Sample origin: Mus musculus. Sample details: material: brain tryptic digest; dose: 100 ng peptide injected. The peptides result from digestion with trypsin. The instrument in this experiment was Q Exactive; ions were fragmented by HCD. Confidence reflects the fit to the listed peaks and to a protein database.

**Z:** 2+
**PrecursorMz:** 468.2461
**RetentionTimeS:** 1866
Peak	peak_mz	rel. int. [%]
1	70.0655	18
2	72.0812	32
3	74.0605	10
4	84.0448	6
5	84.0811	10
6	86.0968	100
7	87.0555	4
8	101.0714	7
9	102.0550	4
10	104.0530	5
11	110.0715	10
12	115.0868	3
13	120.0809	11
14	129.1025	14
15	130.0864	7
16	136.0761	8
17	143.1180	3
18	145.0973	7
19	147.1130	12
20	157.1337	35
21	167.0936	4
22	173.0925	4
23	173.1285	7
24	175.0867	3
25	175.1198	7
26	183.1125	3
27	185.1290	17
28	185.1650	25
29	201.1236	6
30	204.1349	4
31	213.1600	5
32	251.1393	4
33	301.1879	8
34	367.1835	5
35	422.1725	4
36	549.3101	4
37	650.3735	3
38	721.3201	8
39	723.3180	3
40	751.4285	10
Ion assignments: 147.11 is y(1) | 422.17 is y(3) | 723.32 is y(6) | 213.16 is b(2) | 129.10 is y(1)-H2O | 130.09 is y(1)-NH3 | 185.17 is a(2) | 72.08 is imm(V) | 84.08 is imm(K-NH3) | 86.10 is imm(L/I) | 104.05 is imm(M)
ID: IVGMLC[Carbamidomethyl]DK
Conf.: weak
Competing matches: LVGSVDSMK, very weak
Another sequence also explains some of the peaks.